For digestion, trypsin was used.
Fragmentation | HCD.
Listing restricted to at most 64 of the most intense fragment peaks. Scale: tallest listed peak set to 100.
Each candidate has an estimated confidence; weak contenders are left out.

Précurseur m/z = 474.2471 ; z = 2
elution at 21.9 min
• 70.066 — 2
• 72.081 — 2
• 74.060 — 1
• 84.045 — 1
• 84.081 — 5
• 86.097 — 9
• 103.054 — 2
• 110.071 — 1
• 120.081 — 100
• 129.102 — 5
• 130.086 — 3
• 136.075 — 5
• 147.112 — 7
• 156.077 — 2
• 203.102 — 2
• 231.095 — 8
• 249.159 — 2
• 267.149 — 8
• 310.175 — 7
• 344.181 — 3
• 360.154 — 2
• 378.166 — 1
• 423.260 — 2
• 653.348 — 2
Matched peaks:
  147.112 y1
  310.175 y2
  423.260 y3
  653.348 y5
  129.102 y1-H2O
  130.086 y1-NH3
  267.149 a2
  203.102 internal TE-CO
  231.095 internal TE
  344.181 internal TEL
  360.154 internal FTE-H2O
  378.166 internal FTE
  74.060 T immonium
  84.045 E-H2O immonium
  84.081 K-NH3 immonium
  86.097 L/I immonium
  120.081 F immonium
  136.075 Y immonium
Putative peptide: FFTELYK [99%]
Formula: C48H66N8O12 | Bonds covered: 4 of 6 | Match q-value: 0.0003 | Precursor neutral mass: 946.480 Da